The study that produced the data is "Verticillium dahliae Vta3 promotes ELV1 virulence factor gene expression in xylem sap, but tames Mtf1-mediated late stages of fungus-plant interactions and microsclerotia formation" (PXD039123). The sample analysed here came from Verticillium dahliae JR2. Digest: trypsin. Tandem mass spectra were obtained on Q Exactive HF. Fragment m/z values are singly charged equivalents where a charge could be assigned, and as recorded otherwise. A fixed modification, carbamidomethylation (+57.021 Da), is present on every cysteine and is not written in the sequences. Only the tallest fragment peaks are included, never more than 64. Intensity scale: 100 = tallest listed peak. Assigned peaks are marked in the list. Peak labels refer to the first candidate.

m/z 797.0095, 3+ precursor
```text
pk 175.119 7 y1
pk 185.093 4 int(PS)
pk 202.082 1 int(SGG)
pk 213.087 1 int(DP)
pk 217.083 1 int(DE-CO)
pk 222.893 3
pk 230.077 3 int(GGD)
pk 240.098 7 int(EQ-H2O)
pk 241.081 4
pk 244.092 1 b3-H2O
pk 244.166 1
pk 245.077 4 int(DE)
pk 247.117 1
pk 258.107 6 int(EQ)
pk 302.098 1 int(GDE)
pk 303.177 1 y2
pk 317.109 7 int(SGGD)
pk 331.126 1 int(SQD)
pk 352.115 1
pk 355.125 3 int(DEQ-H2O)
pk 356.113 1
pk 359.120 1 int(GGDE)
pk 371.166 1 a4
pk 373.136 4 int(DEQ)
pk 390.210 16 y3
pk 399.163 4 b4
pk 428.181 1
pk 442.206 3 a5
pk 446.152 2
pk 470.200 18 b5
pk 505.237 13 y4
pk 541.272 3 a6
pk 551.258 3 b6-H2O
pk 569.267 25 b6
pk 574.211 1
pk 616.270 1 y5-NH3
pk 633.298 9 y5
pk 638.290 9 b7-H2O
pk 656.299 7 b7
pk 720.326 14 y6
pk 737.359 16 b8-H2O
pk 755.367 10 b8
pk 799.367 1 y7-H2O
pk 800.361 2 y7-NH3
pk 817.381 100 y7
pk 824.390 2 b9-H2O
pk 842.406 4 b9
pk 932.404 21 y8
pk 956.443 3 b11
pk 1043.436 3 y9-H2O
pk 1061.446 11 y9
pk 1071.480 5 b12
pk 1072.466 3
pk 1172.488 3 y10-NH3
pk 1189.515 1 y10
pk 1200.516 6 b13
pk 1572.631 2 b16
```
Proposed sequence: SSSHAVSVSGGDEQEDPSQDSQR
Posterior probability: 99%
Modified residues: none
Explained intensity: 95%
Cleavages seen: 18 of 22
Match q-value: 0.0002
Organism: Verticillium dahliae
Precursor neutral mass: 2388.007 Da